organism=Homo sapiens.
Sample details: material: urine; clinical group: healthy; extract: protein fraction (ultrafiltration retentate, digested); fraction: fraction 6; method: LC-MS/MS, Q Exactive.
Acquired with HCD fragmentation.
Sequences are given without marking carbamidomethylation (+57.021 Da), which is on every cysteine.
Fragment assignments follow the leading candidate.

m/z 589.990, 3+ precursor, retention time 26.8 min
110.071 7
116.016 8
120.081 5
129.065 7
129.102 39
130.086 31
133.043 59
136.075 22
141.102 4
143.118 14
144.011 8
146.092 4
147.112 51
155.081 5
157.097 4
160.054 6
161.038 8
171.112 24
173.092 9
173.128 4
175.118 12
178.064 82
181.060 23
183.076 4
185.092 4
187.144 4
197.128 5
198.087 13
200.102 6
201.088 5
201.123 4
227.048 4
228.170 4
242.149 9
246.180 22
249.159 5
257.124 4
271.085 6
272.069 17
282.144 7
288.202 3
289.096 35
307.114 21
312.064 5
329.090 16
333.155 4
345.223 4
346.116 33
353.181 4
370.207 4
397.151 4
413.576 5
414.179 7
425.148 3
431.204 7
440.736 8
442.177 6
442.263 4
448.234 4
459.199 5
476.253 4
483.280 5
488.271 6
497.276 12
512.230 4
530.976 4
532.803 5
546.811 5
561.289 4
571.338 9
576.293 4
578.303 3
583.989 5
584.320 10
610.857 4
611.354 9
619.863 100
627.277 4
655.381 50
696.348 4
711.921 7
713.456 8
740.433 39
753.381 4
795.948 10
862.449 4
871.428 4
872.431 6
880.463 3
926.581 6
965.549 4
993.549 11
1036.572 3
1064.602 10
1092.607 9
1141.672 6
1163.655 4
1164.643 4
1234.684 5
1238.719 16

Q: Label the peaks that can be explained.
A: 147.112 y1, 246.180 y2, 713.456 y7, 926.581 y9, 1141.672 y11, 571.338 y11²⁺, 1238.719 y12, 619.863 y12²⁺, 655.381 y13²⁺, 711.921 y14²⁺, 740.433 y15²⁺, 289.096 b2, 346.116 b3, 459.199 b4, 129.102 y1-H2O, 130.086 y1-NH3, 228.170 y2-H2O, 610.857 y12-H2O²⁺, 611.354 y12-NH3²⁺, 795.948 y16-NH3²⁺, 271.085 b2-H2O, 272.069 b2-NH3, 329.090 b3-NH3, 442.177 b4-NH3, 512.230 b5-H2O, 696.348 b14-H2O²⁺, 753.381 b15-NH3²⁺, 133.043 a1, 431.204 a4, 583.989 prec-H2O³⁺, 143.118 int GL-CO, 155.081 int PG, 157.097 int PS-CO, 171.112 int GL, 173.128 int LS-CO, 185.092 int PS, 201.123 int LS, 242.149 int GLA, 370.207 int QGLA, 584.320 prec-H2O³⁺+i

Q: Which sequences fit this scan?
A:
1. CQGLAPSQGRPGLSLVK (99%)

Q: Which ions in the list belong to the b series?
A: b2, b3 and b4.